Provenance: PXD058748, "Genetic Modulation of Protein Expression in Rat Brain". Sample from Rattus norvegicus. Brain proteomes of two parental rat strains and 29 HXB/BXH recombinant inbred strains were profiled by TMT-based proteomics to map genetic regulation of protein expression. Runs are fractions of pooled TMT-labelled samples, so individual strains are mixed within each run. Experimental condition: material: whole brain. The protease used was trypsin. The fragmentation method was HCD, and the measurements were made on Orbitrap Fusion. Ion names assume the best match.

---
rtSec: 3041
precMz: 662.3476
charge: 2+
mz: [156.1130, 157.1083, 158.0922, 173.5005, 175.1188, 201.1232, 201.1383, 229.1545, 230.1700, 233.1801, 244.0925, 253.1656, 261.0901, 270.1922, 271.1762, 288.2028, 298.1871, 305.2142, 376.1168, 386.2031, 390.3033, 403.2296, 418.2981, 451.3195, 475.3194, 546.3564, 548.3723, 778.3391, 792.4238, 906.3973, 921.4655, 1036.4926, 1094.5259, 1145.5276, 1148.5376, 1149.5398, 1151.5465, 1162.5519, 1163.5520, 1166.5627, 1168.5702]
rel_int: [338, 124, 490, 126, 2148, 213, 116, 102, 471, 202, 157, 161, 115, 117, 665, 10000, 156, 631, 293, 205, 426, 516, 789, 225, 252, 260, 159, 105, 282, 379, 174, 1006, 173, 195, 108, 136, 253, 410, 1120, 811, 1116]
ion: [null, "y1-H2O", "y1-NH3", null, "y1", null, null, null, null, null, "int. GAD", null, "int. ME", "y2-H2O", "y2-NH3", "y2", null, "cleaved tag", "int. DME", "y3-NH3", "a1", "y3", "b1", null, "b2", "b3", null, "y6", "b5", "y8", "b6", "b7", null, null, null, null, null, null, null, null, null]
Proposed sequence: (tmtpro)-LGADMEDLR (confidence 0.99)
Mods: a TMTpro tag on the N-terminus
Chemical formula: C49[13C]7H95N13[15N]2O19S
Theoretical neutral mass: 1322.6825 Da
Measured neutral mass: 1322.681 Da